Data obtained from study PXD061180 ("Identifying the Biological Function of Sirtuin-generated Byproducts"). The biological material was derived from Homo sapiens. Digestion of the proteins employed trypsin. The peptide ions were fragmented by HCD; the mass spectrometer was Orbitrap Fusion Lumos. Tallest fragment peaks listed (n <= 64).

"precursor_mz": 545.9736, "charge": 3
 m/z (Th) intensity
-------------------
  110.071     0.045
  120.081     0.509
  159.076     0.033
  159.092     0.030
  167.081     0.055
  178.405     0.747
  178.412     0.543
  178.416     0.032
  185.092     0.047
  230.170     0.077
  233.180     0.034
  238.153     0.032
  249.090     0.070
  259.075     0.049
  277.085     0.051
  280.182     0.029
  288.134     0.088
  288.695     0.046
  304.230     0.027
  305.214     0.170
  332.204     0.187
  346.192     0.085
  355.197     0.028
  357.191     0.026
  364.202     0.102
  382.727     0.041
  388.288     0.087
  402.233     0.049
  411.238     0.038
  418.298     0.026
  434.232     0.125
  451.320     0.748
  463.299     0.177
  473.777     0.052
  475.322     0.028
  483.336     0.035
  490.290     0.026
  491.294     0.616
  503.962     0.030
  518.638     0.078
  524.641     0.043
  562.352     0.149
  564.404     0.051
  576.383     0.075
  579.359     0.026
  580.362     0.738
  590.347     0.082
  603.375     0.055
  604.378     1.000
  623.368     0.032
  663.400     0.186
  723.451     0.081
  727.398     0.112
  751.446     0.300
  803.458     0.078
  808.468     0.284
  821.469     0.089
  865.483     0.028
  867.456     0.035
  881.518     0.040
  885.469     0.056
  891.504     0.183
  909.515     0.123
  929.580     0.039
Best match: [TMTpro]-WLFGTM[Oxidation]EK[TMTpro]
How sure: 99%
Modified residues: a TMTpro tag on the N-terminus, oxidation on M6 and a TMTpro tag on K8 | Explained intensity: 70% | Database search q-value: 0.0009 | Protein: Choline kinase alpha (CHKA, P35790) | Organism: Homo sapiens | Precursor neutral mass: 1634.899 Da | Residues the ladder does not order: none
Fragment matches: {"120.081": "immonium F", "159.076": "internal-GT", "159.092": "immonium W", "249.090": "internal-TM[Oxidation]", "259.075": "internal-M[Oxidation]E-H2O", "277.085": "internal-M[Oxidation]E", "305.214": "intact tag", "332.204": "y3-CH4SO++", "355.197": "y3-H2O++", "364.202": "y3++", "434.232": "y5-H2O++", "451.320": "y1", "463.299": "a1", "491.294": "b1", "524.641": "precursor-CH4SO+++", "562.352": "y2-H2O", "576.383": "a2", "580.362": "y2", "604.378": "b2", "663.400": "y3-CH4SO", "723.451": "a3", "727.398": "y3", "751.446": "b3", "808.468": "b4", "821.469": "y5-CH4SO", "867.456": "y5-H2O", "881.518": "a5", "885.469": "y5", "891.504": "b5-H2O", "909.515": "b5"}